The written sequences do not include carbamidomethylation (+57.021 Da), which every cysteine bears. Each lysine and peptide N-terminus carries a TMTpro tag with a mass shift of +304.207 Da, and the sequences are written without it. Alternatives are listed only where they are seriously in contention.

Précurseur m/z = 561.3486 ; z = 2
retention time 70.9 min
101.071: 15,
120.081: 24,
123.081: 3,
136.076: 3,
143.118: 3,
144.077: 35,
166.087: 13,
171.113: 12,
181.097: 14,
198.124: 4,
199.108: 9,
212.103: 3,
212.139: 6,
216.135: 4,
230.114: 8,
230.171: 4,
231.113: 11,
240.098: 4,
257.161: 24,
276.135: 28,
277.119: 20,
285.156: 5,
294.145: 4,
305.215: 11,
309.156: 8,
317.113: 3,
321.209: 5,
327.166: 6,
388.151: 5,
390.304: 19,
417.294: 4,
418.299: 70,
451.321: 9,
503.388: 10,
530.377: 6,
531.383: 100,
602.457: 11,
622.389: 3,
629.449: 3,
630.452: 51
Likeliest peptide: ILVPTQF, probability 45%; LLVPTQF, probability 45%
Observed mass: 1120.683 Da
Peak assignments, assuming the first:
- imm(Q), 101.071
- imm(F), 120.081
- y1, 166.087
- internal-PT-CO, 171.113
- internal-PT-H2O, 181.097
- internal-PT, 199.108
- internal-TQ-H2O, 212.103
- internal-TQ, 230.114
- y2-H2O, 276.135
- y2-NH3, 277.119
- y2, 294.145
- intact tag, 305.215
- internal-PTQ-H2O, 309.156
- internal-PTQ, 327.166
- a1, 390.304
- b1, 418.299
- a2, 503.388
- b2, 531.383
- a3, 602.457
- b3, 630.452

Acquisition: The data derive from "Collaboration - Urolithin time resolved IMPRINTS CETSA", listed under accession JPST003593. Species sampled: Homo sapiens. HEK293 cells treated, heat-challenged (IMPRINTS-CETSA), soluble proteins digested, TMT16-labelled, pooled and fractionated offline; fractions analysed by LC-MS/MS on a Q Exactive. Experimental condition: strain: HEK293; material: cells; fraction: 18. Proteins were cut into peptides with trypsin. Recorded with HCD fragmentation (instrument: Q Exactive).